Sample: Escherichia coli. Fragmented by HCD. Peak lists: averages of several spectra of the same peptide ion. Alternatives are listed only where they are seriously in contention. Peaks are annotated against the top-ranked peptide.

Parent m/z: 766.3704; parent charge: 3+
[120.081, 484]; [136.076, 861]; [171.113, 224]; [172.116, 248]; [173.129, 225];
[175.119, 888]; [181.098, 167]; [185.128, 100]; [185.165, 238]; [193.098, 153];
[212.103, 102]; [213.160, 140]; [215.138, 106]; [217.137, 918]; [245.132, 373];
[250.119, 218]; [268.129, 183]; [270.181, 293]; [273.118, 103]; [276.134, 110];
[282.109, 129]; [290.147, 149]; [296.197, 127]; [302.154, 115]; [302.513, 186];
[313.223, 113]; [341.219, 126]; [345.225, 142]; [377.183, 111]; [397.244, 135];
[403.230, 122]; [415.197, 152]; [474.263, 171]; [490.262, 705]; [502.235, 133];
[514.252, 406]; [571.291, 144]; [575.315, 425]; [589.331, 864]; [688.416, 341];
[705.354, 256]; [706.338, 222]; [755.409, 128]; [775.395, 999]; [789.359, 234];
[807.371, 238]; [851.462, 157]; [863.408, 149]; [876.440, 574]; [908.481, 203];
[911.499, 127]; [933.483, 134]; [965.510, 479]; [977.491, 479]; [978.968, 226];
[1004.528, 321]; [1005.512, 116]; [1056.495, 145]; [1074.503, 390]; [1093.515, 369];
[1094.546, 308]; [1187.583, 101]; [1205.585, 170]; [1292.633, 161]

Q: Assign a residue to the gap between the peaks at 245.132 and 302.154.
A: The step is 57.022; glycine (G) has residue mass 57.021 and matches it.

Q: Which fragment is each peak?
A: y(1) at 175.119, y(2) at 290.147, y(3) at 403.230, y(4) at 490.262, y(5) at 589.331, y(7) at 775.395, y(8) at 876.440, y(9) at 977.491, y(12) at 1292.633, b(2) at 245.132, b(3) at 302.154, b(5) at 502.235, b(8) at 807.371, b(12) at 1205.585, y(2)-NH3 at 273.118, b(8)-H2O at 789.359, b(11)-H2O at 1074.503, b(12)-H2O at 1187.583, a(2) at 217.137, internal-LG at 171.113, internal-AGF at 276.134, internal-AGFT at 377.183, internal-PTSID at 514.252, imm F at 120.081

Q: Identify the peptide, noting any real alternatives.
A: MLGEAGFTPTSIDTTADVSLDR
ID confidence: 99%

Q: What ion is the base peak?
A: Ion: y(7). m/z: 775.395. Corresponds to the last 7 residues (ADVSLDR), charge 1+.

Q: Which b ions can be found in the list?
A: b2, b3, b5, b8 and b12.

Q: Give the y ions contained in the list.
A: y1, y2, y3, y4, y5, y7, y8, y9 and y12.

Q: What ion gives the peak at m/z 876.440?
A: The peak at m/z 876.440 comes from y(8), that is, the last 8 residues (TADVSLDR), charge 1+.